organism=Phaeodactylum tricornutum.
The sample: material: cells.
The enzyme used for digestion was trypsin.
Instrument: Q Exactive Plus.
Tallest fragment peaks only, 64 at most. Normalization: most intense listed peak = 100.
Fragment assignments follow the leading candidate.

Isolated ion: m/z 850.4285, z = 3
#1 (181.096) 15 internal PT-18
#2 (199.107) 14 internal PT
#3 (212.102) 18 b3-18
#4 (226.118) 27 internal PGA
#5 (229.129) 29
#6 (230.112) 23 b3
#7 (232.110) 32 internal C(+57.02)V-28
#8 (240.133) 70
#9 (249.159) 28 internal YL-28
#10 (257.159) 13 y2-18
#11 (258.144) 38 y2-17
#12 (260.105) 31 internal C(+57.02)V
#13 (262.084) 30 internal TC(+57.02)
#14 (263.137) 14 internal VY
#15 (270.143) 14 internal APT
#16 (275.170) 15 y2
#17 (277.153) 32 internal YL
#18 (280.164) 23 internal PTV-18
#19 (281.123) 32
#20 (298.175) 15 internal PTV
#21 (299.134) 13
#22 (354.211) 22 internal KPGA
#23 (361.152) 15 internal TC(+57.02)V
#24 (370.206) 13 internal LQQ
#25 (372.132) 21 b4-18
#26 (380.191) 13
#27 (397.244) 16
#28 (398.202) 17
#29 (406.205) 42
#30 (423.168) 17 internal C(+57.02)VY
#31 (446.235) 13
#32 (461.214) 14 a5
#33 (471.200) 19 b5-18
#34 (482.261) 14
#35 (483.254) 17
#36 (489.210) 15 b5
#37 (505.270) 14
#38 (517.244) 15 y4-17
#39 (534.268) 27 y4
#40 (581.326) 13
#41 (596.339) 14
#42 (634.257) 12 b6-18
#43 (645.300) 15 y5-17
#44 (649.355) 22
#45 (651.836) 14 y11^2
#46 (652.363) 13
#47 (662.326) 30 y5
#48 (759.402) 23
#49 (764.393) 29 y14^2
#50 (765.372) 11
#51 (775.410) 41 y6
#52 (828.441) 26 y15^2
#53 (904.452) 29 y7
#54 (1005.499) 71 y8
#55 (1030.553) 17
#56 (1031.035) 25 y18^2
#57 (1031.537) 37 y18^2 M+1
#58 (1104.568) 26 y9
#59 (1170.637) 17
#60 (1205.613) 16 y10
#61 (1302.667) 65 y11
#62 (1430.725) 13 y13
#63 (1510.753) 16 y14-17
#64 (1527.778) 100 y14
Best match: GATC(+57.02)VYLEKPGAPTVTELQQMQK
Conf.: secure, 99%
Modifications: carbamidomethylation on C4 | Formula: C110H181N29O36S2 | Calculated monoisotopic mass: 2548.2665 Da | Matched intensity: 73% | Source protein: Gfo/Idh/MocA-like oxidoreductase N-terminal domain-containing protein (PHATRDRAFT_49287, B7GA38) | Measured neutral mass: 2548.264 Da | Stretches of unproven order: G1-T3, C4-V5, Y6-E8, G11-A12, Q20-M21, Q22-K23